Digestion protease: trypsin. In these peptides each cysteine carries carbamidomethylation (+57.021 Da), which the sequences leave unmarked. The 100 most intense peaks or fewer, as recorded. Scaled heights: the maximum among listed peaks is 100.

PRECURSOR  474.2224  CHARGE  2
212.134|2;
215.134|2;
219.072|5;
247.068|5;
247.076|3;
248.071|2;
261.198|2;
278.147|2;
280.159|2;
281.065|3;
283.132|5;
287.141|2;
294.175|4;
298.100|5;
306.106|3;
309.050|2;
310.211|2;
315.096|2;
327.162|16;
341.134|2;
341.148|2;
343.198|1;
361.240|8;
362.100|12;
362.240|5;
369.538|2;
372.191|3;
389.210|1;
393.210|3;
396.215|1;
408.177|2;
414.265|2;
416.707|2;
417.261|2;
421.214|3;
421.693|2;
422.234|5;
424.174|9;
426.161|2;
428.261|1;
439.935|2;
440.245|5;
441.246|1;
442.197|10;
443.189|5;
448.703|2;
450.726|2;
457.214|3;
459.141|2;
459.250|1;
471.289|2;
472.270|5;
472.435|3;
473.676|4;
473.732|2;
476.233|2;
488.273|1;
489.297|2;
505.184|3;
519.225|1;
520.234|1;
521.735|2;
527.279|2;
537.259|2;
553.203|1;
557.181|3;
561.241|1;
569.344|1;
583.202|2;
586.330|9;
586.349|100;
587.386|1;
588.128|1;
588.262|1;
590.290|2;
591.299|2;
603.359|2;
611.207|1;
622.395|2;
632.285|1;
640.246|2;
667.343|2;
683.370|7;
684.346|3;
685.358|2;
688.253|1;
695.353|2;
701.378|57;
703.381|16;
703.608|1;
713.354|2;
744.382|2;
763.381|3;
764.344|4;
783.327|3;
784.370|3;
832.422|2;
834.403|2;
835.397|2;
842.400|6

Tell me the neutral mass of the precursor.
A neutral mass of 946.430 Da follows from (m/z − 1.00728) × 2.

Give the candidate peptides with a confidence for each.
1. DMDPQTIK (99%)

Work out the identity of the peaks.
586.349 y5, 701.378 y6, 327.162 internal PQT, 362.100 b3, 361.240 y3, 683.370 y6-H2O, 440.245 internal PQTI, 472.270 y4-NH3, 684.346 y6-NH3, 247.076 b2, 783.327 b7-H2O, 416.707 y7^2, 459.141 b4, 471.289 y4-H2O, 489.297 y4, 832.422 y7, 441.246 internal PQTI M+1, 688.253 b6